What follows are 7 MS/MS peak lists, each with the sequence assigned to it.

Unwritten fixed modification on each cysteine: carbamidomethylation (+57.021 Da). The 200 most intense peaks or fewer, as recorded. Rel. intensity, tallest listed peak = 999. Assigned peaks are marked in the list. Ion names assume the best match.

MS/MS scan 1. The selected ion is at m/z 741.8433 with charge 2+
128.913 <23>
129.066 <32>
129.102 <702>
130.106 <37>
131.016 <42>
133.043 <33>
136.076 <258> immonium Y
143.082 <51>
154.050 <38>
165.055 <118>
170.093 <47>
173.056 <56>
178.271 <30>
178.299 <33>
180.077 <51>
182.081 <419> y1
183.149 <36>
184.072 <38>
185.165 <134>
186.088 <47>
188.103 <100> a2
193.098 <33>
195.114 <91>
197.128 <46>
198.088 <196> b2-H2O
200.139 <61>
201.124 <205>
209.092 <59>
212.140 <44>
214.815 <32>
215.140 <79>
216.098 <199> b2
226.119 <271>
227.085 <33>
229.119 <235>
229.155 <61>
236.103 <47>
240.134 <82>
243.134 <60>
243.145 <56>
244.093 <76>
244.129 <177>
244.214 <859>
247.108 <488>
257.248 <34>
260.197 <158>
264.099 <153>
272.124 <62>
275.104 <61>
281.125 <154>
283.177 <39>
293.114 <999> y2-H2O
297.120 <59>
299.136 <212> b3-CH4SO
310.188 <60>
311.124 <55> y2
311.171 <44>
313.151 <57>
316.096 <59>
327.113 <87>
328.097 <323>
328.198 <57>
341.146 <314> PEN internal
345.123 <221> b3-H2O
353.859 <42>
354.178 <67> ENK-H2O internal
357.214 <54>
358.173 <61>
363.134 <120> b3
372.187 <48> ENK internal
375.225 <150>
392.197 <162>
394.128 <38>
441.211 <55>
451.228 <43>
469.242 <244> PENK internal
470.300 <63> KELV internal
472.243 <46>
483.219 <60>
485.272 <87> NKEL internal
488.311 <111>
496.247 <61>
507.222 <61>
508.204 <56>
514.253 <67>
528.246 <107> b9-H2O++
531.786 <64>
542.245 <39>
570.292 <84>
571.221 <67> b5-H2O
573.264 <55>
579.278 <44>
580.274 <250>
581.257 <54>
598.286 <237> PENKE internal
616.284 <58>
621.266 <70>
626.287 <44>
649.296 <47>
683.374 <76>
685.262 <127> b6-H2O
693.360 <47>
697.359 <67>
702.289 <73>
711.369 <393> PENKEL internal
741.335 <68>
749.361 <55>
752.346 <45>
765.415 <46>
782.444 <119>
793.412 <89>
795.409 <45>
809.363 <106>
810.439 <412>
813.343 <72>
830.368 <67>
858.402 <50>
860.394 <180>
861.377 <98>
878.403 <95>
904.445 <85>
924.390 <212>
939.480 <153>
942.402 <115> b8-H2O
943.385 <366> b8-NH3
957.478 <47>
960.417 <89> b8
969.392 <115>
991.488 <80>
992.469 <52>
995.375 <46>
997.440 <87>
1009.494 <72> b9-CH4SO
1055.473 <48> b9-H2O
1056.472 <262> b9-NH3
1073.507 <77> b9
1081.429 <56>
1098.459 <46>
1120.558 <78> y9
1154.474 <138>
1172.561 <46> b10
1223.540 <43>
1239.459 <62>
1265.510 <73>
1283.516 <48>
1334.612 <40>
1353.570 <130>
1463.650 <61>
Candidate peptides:
- QSM(ox)PENKELVEY (confidence 0.99)
PTMs: oxidation on M3
Cleavages seen: 6 of 11

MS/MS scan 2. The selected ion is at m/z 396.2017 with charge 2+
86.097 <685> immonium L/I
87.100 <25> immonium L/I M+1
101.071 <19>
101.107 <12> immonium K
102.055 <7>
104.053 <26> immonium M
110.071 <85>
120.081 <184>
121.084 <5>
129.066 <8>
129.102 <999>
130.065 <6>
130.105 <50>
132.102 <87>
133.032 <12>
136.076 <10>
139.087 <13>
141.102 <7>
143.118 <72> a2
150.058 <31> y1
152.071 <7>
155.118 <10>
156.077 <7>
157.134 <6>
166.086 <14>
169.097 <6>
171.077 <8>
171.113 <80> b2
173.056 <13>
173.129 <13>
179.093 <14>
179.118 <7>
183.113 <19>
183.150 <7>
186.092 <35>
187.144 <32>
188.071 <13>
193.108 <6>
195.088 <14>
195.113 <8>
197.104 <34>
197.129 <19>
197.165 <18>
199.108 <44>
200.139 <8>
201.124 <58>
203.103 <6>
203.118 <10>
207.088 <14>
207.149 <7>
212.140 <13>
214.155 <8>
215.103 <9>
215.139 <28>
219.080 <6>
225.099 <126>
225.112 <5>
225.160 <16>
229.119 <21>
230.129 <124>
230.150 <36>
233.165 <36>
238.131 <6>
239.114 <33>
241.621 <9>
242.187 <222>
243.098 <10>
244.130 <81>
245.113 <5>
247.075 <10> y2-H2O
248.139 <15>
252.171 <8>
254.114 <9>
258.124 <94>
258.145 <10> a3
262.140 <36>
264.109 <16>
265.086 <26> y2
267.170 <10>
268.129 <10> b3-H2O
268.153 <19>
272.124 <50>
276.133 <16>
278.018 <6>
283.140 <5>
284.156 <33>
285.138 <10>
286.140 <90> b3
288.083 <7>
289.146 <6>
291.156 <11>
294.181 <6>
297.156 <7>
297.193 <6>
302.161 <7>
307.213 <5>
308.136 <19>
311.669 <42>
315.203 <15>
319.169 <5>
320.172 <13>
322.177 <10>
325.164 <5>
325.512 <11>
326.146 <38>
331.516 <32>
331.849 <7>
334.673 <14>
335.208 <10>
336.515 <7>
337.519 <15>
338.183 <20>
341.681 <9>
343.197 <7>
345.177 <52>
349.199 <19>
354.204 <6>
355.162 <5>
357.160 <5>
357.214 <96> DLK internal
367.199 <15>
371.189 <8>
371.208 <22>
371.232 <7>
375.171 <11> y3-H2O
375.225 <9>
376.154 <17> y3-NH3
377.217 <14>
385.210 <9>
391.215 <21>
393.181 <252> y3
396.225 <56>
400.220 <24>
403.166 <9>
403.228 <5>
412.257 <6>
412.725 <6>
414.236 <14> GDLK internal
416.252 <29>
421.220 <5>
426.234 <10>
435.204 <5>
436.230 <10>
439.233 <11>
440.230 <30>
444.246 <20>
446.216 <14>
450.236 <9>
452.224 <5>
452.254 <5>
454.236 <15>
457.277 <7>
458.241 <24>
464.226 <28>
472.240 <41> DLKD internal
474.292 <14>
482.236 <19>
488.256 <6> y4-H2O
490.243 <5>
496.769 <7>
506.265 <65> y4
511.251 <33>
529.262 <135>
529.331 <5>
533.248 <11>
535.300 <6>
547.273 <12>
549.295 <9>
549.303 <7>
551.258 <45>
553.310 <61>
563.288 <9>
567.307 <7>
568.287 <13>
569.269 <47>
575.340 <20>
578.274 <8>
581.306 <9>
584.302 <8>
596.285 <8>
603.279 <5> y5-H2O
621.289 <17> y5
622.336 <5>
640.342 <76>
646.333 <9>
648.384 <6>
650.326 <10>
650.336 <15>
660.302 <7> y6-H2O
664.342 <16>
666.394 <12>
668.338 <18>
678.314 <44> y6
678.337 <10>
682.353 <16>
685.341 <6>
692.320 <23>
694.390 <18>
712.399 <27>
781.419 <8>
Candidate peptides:
- LGDLKDM (confidence 0.95)
PTMs: none
Cleavages seen: 6 of 6

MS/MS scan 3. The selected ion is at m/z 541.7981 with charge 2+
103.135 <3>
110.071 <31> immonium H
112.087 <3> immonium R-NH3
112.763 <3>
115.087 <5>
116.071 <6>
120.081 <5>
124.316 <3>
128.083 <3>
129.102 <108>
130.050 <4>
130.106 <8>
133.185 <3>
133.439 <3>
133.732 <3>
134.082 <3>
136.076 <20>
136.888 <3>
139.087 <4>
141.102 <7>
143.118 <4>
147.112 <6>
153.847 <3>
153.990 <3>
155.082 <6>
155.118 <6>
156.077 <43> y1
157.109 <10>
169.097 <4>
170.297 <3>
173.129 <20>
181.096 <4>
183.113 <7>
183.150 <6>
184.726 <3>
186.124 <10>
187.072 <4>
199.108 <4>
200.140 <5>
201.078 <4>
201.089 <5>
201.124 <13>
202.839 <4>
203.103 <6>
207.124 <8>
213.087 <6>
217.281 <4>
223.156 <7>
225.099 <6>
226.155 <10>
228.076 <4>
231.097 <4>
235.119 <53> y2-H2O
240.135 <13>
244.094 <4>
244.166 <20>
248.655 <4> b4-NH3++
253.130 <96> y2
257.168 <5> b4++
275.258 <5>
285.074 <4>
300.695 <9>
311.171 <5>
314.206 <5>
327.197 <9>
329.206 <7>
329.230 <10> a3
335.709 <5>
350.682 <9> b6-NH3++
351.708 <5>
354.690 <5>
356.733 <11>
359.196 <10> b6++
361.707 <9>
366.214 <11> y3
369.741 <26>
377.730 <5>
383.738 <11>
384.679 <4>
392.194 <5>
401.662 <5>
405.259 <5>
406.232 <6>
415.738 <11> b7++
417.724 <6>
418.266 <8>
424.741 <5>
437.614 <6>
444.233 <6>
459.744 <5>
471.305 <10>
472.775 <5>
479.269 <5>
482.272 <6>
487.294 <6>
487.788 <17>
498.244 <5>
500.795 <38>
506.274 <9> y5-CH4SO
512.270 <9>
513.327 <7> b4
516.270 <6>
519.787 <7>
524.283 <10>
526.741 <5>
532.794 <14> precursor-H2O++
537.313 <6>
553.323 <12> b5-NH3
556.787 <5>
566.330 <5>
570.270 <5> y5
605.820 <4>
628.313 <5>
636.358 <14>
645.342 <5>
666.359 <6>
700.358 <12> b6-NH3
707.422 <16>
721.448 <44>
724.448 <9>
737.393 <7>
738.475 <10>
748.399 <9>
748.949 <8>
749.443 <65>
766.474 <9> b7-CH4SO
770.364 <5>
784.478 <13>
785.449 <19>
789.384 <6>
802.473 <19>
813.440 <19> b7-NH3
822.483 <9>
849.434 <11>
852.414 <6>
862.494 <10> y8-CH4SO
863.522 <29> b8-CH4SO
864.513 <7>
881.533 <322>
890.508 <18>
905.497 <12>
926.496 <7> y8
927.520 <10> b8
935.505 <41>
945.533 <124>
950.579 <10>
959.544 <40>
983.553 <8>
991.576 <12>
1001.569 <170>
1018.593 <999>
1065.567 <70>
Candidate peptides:
- RTVRGM(ox)LPH (confidence 0.90)
PTMs: oxidation on M6
Cleavages seen: 5 of 8

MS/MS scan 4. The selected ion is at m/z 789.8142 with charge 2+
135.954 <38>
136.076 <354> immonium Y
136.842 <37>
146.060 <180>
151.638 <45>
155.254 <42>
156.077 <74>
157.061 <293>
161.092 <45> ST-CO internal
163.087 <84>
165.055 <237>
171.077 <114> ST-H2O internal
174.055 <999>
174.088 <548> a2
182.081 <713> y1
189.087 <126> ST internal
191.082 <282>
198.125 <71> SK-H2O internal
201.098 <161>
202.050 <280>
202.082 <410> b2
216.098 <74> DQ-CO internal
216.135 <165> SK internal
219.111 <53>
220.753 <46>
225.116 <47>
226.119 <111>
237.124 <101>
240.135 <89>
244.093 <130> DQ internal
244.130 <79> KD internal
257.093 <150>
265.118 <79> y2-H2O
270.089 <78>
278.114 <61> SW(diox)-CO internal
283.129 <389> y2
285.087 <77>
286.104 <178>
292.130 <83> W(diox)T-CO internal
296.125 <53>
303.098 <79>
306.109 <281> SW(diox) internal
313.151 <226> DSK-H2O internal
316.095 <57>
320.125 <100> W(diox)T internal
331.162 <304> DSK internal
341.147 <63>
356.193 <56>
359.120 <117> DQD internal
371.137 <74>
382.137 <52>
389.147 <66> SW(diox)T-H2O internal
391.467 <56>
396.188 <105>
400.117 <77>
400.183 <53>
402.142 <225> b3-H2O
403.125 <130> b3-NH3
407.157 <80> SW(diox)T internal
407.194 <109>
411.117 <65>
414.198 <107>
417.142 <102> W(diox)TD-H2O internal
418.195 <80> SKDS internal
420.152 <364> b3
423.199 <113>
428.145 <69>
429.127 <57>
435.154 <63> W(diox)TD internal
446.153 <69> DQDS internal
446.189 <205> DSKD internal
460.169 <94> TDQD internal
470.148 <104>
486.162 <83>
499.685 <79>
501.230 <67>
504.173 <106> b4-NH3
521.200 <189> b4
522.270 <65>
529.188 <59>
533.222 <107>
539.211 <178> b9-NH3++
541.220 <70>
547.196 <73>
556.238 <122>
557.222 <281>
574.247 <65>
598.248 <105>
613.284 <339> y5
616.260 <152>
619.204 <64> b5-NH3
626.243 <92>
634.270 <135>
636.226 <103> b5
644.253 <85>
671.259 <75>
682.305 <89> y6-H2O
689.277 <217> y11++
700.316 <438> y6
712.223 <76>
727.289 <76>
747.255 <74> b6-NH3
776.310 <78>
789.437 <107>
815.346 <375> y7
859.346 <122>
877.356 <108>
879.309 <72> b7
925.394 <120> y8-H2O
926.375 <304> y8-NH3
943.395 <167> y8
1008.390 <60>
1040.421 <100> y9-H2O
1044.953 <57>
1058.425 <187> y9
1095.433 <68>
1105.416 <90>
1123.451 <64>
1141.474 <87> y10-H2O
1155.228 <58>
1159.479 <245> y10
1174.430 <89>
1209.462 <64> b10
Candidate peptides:
- NSW(diox)TDQDSKDSTY (confidence 0.90)
PTMs: dioxidation on W3
Cleavages seen: 10 of 12

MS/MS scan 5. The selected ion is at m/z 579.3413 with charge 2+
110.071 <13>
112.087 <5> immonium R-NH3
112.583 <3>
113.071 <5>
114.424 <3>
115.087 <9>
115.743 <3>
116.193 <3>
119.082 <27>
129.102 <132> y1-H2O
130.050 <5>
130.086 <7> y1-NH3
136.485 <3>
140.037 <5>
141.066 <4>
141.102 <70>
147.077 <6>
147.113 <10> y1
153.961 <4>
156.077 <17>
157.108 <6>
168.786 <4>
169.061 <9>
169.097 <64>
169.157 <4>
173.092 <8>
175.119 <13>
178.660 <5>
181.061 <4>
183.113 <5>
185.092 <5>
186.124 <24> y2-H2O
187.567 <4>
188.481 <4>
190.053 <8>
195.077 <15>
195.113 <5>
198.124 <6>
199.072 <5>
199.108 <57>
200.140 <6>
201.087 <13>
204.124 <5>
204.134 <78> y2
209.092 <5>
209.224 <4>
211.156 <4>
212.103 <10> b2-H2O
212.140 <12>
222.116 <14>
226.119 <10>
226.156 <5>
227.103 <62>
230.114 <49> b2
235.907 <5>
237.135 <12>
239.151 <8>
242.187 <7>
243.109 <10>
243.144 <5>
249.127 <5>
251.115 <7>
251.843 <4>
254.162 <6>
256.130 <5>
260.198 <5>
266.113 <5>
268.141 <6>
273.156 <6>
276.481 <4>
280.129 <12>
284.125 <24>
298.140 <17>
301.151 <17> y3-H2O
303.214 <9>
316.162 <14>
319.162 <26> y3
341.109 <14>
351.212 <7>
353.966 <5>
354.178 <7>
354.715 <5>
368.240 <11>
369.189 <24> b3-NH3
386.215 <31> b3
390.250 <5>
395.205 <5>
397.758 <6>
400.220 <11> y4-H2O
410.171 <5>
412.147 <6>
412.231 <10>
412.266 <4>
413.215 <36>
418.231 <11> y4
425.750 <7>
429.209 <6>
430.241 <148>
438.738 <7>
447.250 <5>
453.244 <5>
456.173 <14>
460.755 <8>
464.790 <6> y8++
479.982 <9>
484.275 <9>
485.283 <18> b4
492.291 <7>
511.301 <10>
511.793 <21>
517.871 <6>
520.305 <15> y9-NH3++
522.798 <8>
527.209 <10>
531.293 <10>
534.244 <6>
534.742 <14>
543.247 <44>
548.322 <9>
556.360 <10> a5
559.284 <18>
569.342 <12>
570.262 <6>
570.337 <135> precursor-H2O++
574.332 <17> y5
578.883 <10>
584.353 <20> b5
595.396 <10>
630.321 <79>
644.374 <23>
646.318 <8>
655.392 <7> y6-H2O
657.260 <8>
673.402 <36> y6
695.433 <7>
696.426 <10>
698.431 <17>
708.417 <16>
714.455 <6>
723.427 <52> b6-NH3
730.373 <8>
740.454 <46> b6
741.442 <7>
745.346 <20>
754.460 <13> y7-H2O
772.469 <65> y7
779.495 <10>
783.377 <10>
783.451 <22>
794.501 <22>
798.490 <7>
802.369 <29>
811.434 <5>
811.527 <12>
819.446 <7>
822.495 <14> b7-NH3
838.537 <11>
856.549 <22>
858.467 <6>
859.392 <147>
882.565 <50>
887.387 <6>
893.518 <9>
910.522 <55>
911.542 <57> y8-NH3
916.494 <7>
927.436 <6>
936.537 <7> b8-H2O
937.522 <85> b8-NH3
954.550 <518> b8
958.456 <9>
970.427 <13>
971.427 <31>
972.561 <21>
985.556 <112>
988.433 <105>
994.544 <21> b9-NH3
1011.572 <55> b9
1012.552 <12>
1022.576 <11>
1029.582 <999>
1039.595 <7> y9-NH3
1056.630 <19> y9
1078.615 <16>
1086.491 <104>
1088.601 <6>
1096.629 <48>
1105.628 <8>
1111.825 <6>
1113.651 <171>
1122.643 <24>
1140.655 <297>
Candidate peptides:
- TQRVVRVDGK (confidence 0.99)
PTMs: none
Cleavages seen: 9 of 9

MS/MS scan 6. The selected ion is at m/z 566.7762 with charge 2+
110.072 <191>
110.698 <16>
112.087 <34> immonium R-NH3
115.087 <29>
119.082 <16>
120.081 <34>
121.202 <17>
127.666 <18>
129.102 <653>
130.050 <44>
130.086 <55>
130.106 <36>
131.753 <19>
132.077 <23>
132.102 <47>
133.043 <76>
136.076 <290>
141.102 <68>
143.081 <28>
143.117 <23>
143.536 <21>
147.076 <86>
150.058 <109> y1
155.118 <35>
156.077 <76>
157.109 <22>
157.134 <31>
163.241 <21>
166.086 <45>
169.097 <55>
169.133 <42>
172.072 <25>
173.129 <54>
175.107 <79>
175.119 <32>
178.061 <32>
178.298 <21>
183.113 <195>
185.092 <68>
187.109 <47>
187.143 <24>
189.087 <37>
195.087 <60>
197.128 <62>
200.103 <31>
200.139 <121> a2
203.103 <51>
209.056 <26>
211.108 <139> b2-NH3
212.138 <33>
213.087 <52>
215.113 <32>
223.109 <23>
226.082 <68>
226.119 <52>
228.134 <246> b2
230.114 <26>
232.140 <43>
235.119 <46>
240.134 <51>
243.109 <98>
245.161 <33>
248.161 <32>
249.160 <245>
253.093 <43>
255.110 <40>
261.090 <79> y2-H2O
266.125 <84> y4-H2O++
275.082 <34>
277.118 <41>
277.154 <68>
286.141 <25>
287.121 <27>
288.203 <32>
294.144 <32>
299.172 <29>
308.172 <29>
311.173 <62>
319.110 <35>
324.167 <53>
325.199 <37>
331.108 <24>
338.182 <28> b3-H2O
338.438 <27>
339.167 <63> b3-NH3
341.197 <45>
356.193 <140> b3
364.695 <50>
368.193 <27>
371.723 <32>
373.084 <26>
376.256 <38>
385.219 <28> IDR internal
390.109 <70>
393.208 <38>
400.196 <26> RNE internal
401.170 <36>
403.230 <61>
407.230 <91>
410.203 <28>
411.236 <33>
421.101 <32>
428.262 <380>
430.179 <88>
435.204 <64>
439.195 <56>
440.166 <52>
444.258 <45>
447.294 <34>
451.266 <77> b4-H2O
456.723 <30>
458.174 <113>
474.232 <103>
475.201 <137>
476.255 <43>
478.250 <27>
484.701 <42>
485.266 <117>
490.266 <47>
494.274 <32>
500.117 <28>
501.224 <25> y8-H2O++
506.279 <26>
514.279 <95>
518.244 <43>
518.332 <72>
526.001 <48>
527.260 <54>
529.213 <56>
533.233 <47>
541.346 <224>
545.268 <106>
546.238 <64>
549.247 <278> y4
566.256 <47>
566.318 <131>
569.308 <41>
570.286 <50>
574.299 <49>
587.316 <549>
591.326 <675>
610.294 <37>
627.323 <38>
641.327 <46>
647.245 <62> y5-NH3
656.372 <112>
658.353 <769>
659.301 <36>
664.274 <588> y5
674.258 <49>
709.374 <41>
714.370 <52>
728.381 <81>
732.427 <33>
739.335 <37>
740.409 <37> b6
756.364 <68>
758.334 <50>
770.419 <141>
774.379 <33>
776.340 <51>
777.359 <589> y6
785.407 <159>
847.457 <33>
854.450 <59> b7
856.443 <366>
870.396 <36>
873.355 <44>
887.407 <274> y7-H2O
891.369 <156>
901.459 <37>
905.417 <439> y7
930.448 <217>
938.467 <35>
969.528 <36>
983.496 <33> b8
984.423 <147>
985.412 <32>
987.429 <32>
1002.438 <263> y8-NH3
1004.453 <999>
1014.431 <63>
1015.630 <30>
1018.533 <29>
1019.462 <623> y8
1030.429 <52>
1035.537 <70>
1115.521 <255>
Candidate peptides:
- LNQIDRNEM (confidence 0.98)
PTMs: none
Cleavages seen: 8 of 8

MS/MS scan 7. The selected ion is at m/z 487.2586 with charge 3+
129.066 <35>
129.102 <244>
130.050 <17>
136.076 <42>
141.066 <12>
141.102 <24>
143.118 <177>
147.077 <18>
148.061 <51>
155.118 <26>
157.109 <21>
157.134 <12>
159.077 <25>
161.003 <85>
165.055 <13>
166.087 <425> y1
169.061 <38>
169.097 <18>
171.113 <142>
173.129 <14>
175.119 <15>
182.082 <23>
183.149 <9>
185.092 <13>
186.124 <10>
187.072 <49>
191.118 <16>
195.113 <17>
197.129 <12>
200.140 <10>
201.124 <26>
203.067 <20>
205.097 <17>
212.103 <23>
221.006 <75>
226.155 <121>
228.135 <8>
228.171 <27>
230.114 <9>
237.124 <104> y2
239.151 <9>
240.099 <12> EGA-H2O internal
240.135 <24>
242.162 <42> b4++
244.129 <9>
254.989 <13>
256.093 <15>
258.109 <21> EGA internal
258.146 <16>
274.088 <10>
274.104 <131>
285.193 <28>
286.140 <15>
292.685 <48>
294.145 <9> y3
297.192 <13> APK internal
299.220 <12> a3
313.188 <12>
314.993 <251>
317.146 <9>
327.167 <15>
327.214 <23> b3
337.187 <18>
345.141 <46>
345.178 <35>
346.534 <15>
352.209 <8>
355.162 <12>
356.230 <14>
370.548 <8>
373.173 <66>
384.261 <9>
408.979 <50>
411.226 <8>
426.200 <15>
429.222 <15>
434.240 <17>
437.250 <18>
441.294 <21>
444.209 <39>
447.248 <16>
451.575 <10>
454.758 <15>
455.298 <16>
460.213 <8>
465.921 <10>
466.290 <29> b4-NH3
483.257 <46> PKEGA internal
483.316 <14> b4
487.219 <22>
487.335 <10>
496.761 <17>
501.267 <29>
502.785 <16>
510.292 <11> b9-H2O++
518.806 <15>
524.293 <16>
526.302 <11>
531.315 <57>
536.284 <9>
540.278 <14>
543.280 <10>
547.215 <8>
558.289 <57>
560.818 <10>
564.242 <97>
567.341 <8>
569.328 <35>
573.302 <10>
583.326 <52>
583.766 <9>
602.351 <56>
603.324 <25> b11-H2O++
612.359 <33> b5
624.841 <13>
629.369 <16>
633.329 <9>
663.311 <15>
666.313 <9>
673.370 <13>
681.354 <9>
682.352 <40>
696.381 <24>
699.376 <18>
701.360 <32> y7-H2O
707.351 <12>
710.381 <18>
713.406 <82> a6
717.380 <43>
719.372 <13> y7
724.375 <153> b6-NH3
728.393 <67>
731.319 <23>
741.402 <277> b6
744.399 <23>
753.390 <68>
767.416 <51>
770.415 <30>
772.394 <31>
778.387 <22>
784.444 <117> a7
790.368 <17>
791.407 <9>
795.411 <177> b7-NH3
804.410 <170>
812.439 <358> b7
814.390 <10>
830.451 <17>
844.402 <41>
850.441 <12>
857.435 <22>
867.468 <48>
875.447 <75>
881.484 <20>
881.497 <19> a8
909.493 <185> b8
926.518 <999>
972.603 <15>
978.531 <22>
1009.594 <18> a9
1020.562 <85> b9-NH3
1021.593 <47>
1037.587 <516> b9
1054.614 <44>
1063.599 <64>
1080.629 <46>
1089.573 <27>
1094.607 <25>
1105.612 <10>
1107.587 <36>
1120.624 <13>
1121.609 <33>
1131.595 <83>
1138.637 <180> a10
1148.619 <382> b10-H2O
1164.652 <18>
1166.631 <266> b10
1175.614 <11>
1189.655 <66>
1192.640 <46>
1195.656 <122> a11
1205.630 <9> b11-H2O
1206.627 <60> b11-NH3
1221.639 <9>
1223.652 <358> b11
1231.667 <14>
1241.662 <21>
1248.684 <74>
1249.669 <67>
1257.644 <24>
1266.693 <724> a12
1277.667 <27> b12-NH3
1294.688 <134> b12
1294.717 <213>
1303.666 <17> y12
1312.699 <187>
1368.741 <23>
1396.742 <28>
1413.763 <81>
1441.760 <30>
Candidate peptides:
- RAVREEAPKEGAF (confidence 0.99)
PTMs: none
Cleavages seen: 11 of 12

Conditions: Species sampled: Caenorhabditis elegans. Enzymatic digestion was performed using chymotrypsin.